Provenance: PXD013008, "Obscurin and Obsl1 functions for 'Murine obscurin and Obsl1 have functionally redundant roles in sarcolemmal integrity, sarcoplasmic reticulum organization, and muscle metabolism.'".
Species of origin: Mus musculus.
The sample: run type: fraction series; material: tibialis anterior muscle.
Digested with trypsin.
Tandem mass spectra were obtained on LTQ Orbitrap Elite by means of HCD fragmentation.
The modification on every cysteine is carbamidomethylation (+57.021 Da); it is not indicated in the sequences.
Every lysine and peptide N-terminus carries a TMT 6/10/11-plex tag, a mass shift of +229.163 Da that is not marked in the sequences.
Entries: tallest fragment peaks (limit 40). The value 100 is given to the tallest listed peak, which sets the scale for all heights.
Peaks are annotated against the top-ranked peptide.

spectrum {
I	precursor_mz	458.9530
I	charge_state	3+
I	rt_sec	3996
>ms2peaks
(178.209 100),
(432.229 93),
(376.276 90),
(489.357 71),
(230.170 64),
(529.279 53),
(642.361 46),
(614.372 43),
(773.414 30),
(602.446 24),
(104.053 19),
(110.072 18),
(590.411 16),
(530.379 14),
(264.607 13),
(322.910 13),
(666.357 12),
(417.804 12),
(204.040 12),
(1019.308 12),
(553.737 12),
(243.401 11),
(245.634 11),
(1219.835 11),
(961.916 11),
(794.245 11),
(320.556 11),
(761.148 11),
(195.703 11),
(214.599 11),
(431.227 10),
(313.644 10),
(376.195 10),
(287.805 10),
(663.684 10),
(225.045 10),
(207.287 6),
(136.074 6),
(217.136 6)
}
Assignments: 376.276 = y1 +K, 489.357 = y2 +L, 602.446 = y3 +L, 432.229 = b2 +SD, 529.279 = b3 +P, 642.361 = b4 +I, 773.414 = b5 +M, 614.372 = a4, 104.053 = imm M, 230.170 = cleaved tag
Leading candidate: SDPIMLLK
Confidence: 99%
Monoisotopic mass: 1373.8358 Da
Error: +1.0 ppm
Explained intensity: 57%
Bond coverage: 6 of 7
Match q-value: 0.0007
Protein's organism: Mus musculus
Precursor neutral mass: 1373.837 Da